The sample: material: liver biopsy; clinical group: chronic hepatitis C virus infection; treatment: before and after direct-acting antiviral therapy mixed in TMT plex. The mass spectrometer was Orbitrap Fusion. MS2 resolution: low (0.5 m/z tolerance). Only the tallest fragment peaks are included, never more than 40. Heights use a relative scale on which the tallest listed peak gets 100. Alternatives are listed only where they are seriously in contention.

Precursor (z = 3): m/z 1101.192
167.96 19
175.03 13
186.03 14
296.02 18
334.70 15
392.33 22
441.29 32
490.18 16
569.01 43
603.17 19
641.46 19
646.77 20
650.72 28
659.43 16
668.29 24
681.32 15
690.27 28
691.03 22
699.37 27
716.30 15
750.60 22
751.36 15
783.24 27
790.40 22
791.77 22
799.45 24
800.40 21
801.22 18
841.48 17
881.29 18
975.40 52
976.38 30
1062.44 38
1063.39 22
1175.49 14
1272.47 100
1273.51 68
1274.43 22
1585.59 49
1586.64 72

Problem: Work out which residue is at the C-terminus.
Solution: It is arginine (R).

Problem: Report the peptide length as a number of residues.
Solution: It has 29 residues.

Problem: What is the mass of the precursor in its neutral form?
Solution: 3300.554 Da, which is the difference m/z − 1.00728 multiplied by 3.

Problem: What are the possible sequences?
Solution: [TMT6plex]-RNS[Phospho]VDTATSSSLSTPSEPLSPTSSLGEER
Reliability: 95%

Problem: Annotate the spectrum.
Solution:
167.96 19 ?
175.03 13 y1
186.03 14 ?
296.02 18 ?
334.70 15 ?
392.33 22 b5-98^2
441.29 32 b5^2
490.18 16 y4
569.01 43 ?
603.17 19 y5
641.46 19 ?
646.77 20 ?
650.72 28 ?
659.43 16 b11-98^2
668.29 24 b4-98
681.32 15 ?
690.27 28 y6
691.03 22 ?
699.37 27 b11-18^2
716.30 15 b12-98^2
750.60 22 ?
751.36 15 ?
783.24 27 b5-98
790.40 22 ?
791.77 22 ?
799.45 24 b13-18^2
800.40 21 ?
801.22 18 ?
841.48 17 ?
881.29 18 b5
975.40 52 y9
976.38 30 y9+i
1062.44 38 y10
1063.39 22 y10+i
1175.49 14 y11
1272.47 100 y12
1273.51 68 y12+i
1274.43 22 ?
1585.59 49 y15
1586.64 72 ?

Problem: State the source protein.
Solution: Glycogen [starch] synthase, muscle (GYS1, P13807), residues 708 to 736.